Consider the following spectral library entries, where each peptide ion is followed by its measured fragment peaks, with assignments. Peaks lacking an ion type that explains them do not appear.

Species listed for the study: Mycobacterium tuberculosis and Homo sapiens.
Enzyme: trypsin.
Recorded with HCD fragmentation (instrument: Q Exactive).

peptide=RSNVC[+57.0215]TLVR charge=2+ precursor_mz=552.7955
BEGIN PEAKS
112.087; 159 "imm(R-NH3)"
157.108; 94 "y1-H2O+"
158.091; 159 "y1-NH3+"
175.118; 999 "y1+"
227.113; 66 "b2-NH3+"
257.160; 94 "y2-NH3+"
457.249; 99 "b4+"
543.795; 117 "p-H2O++"
544.286; 821 "p-NH3++"
648.350; 63 "y5+"
690.334; 65 "a6+"
700.317; 68 "b6-H2O+"
718.326; 198 "b6+"
814.379; 76 "b7-NH3+"
861.456; 91 "y7+"
902.486; 264 "a8+"
930.483; 168 "b8+"
948.490; 229 "y8+"
END PEAKS
Estimated probability: 0.90

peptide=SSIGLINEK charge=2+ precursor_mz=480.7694
BEGIN PEAKS
102.055; 202 "imm(E)"
129.102; 179 "y1-H2O+"
130.086; 47 "y1-NH3+"
143.117; 145 "IG-CO internal"
147.076; 354 "a2+"
147.112; 181 "y1+"
157.060; 79 "b2-H2O+"
171.112; 130 "IG internal"
173.127; 325 "SI-CO internal"
175.070; 218 "b2+"
183.112; 29 "SI-H2O internal"
199.180; 84 "LI-CO internal"
201.122; 69 "SI internal"
216.096; 42 "NE-CO internal"
226.082; 33 "NE-H2O internal"
227.174; 28 "LI internal"
228.133; 176 "IN internal"
244.091; 117 "NE internal"
258.144; 211 "y2-H2O+"
270.143; 132 "b3-H2O+"
276.154; 154 "y2+"
284.195; 167 "IGL internal"
327.163; 35 "b4-H2O+"
345.176; 75 "b4+"
357.175; 40 "INE internal"
372.188; 35 "y3-H2O+"
373.168; 264 "y3-NH3+"
390.196; 623 "y3+"
398.236; 27 "GLIN internal"
486.254; 43 "y4-NH3+"
503.280; 373 "y4+"
616.368; 154 "y5+"
656.360; 27 "y6-NH3+"
673.385; 999 "y6+"
786.463; 186 "y7+"
END PEAKS
Estimated probability: 0.99

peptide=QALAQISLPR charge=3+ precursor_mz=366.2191
BEGIN PEAKS
101.071; 174 "a1+"
112.087; 54 "imm(R-NH3)"
136.589; 21 "y2++"
157.133; 84 "AL-CO internal"
158.092; 121 "y1-NH3+"
172.107; 101 "a2+"
173.128; 255 "IS-CO internal"
175.118; 444 "y1+"
182.092; 215 "b2-H2O+"
183.076; 78 "b2-NH3+"
185.128; 85 "AL internal"
200.102; 329 "b2+"
201.121; 82 "IS internal"
254.160; 36 "y2-H2O+"
255.144; 602 "y2-NH3+"
272.170; 615 "y2+"
295.175; 193 "b3-H2O+"
296.159; 293 "b3-NH3+"
313.185; 364 "b3+"
384.221; 123 "b4+"
385.256; 200 "y3+"
454.276; 19 "y4-H2O+"
472.286; 999 "y4+"
494.271; 111 "b5-H2O+"
512.281; 44 "b5+"
585.369; 177 "y5+"
END PEAKS
Estimated probability: 0.99